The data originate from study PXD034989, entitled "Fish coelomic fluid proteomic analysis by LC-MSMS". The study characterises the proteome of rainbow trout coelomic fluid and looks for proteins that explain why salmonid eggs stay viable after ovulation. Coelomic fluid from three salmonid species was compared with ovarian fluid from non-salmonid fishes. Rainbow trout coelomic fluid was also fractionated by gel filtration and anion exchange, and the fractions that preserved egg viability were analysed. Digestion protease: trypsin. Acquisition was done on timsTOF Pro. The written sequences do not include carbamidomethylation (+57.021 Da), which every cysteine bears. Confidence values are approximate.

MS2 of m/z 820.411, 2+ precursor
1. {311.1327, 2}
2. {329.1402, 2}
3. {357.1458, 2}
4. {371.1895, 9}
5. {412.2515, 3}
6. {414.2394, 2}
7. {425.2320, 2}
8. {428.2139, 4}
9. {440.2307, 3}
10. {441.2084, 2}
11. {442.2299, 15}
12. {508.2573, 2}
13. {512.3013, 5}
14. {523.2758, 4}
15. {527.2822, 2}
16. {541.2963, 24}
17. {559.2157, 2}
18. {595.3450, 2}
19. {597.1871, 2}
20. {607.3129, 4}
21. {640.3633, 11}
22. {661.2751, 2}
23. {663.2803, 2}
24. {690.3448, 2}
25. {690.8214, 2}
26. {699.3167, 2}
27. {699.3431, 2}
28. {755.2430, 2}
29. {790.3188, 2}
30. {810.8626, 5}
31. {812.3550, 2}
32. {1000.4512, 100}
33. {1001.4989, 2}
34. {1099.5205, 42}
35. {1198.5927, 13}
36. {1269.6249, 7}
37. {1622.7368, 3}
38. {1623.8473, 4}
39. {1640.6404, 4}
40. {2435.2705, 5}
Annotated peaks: 661.2751 is y4; 790.3188 is y5 +E; 1000.4512 is y7 +PI; 1099.5205 is y8 +V; 1198.5927 is y9 +V; 1269.6249 is y10 +A; 699.3431 is y11^2 +Q; 371.1895 is b3 +LEQ; 442.2299 is b4 +A; 541.2963 is b5 +V; 640.3633 is b6 +V; 690.3448 is y11-H2O^2; 428.2139 is int EQAV; 663.2803 is int PIECY
ID: LEQAVVPIECYYR
Conf.: very strong, 99%
Theoretical neutral mass: 1638.8076 Da; Intensity explained: 77%; Protein match: Zona pellucida sperm-binding protein 3 (LOC113072648, A0A6P6MYM3); Location: 157-169; Precursor neutral mass: 1638.807 Da